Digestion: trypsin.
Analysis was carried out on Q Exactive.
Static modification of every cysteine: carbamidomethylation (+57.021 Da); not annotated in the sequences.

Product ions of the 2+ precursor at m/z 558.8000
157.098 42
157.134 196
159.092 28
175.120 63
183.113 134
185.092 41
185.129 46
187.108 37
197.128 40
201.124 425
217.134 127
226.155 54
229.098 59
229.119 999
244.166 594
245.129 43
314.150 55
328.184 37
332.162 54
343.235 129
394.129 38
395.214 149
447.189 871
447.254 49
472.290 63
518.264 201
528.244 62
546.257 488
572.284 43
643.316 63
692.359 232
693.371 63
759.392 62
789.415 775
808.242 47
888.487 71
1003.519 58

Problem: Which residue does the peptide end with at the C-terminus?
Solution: K = lysine.

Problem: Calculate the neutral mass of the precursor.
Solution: 1115.585 Da, which is the difference m/z − 1.00728 multiplied by 2.

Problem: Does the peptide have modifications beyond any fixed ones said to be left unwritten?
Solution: No.

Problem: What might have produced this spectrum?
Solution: IDVPSFDVPK 0.99

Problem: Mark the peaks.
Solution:
int PS-CO 157.098
int PS 185.092
int VP 197.128
a2 201.124
y2-H2O 226.155
b2 229.119
y2 244.166
int PSF-H2O 314.150
b3 328.184
int PSF 332.162
y3 343.235
y7 2+ 395.214
int PSFD 447.189
int PSFDV 546.257
y6 692.359
y7 789.415
y8 888.487
y9 1003.519

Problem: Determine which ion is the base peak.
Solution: Assignment for m/z 229.119: b2, i.e. the first 2 residues (ID), charge 1+.

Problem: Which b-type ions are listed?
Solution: b2 and b3.

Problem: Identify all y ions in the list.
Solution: y2, y3, y6, y7, y8 and y9.